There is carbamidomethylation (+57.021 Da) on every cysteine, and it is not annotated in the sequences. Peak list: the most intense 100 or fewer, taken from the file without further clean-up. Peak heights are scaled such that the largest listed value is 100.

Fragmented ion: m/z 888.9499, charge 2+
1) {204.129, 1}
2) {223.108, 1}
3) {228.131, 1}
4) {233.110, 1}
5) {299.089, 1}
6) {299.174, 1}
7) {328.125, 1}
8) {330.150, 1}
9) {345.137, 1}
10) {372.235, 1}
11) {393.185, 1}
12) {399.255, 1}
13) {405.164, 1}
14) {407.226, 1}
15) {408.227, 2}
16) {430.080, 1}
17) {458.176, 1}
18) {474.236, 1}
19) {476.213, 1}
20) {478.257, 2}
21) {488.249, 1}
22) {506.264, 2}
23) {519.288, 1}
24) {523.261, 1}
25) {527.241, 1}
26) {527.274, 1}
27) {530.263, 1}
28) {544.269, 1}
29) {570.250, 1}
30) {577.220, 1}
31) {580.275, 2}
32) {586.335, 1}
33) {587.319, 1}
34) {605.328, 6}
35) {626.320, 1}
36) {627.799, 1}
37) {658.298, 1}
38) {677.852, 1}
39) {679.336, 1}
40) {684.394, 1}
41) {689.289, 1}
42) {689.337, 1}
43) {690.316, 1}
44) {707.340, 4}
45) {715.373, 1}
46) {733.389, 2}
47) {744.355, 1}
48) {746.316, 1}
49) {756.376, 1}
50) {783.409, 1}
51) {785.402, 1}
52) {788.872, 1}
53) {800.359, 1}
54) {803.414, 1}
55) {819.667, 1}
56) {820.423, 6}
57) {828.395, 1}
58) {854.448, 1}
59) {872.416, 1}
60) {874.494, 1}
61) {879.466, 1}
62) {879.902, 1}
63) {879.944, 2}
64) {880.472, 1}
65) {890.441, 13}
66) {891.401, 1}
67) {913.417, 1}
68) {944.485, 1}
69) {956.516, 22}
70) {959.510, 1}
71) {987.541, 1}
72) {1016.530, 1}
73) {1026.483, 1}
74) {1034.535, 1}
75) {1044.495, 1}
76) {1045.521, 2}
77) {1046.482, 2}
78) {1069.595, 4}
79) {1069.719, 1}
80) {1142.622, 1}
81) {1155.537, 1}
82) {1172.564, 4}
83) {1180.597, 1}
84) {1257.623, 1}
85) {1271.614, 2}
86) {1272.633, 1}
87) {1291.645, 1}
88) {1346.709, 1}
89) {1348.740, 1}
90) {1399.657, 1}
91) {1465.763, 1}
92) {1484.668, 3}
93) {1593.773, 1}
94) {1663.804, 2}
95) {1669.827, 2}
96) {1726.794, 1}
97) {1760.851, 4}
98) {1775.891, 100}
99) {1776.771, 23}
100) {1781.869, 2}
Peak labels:
m/z 408.227: y3 +FNK
m/z 523.261: y4 +D
m/z 580.275: y5 +G
m/z 1044.495: y8 +SK[hydroxyisobutyryl]Y
m/z 1172.564: y9 +Q
m/z 1663.804: y14
m/z 506.264: b5
m/z 605.328: b6 +V
m/z 733.389: b7 +Q
m/z 820.423: b8 +S
m/z 1026.483: y8-H2O
m/z 1155.537: y9-NH3
m/z 627.799: y10-NH3 2+
m/z 744.355: y12-H2O 2+
m/z 488.249: b5-H2O
m/z 587.319: b6-H2O
m/z 715.373: b7-H2O
m/z 1180.597: b10-NH3
m/z 879.944: p-H2O 2+
Leading candidate: LASYAVQSK[hydroxyisobutyryl]YGDFNK
Assignment confidence: 0.90
Modified residues: hydroxyisobutyrylation on K9
Chemical formula: C81H121N19O26
Calculated monoisotopic mass: 1775.8730 Da
Intensity explained: 13%
Protein match: Moesin (Msn, P26041)
Position in protein: 125-139
Species: Mus musculus
Observed mass: 1775.885 Da
Termini: one end was not made by the enzyme

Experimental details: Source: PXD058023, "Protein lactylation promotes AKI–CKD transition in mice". Biological source: Mus musculus. Digested with trypsin. These spectra were measured on timsTOF Pro. The peak lists were processed by MaxQuant, which moves fragments of known charge to their 1+ m/z.